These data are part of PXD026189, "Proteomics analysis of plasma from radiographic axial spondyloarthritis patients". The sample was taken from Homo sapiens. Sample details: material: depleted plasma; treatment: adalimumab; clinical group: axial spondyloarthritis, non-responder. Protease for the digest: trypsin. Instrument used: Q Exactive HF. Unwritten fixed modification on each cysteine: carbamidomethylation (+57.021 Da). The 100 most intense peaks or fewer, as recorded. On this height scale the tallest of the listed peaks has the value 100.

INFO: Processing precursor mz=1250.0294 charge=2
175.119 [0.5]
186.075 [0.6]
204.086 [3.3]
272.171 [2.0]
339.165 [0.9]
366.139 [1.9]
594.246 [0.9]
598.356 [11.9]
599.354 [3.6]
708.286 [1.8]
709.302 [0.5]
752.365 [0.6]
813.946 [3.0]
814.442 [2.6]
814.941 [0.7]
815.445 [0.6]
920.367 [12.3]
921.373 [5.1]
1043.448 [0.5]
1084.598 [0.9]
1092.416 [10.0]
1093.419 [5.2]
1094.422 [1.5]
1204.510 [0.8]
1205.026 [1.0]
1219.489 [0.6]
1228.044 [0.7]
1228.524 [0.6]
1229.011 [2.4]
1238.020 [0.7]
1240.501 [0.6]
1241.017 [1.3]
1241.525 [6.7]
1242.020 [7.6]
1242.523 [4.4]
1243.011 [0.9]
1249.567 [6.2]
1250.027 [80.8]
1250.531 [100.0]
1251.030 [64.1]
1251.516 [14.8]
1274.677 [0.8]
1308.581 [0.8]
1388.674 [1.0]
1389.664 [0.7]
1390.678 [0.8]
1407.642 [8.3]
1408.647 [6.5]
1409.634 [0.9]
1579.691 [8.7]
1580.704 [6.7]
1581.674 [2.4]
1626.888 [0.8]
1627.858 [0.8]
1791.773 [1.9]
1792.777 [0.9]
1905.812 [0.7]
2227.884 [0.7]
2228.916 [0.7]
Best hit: NYCRNPDGDVGGPWCYTTNPR
Chance of being right: 90%
Mods: only the fixed ones
Formula: C105H151N33O35S2
Matched intensity: 83%
Bonds covered: 7 of 20
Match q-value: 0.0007
Precursor neutral mass: 2498.044 Da
Stretches of unproven order: N1-R4, P6-D7, G8-D9, G11-N19
Assigned peaks:
* 175.119 = y1
* 272.171 = y2
* 1308.581 = y11
* 1407.642 = y12
* 1579.691 = y14
* 1791.773 = y16
* 1905.812 = y17
* 594.246 = b4
* 708.286 = b5
* 920.367 = b7
* 1092.416 = b9
* 2227.884 = b19
* 1241.017 = prec-H2O²⁺
* 1241.525 = prec-NH3²⁺
* 1250.027 = prec²⁺
* 921.373 = b7 isotope
* 1093.419 = b9 isotope
* 1094.422 = b9 2nd isotope
* 1242.020 = prec-NH3²⁺ isotope
* 1242.523 = prec-NH3²⁺ 2nd isotope
* 1250.531 = prec²⁺ isotope
* 1251.030 = prec²⁺ 2nd isotope
* 1408.647 = y12 isotope
* 1580.704 = y14 isotope
* 1792.777 = y16 isotope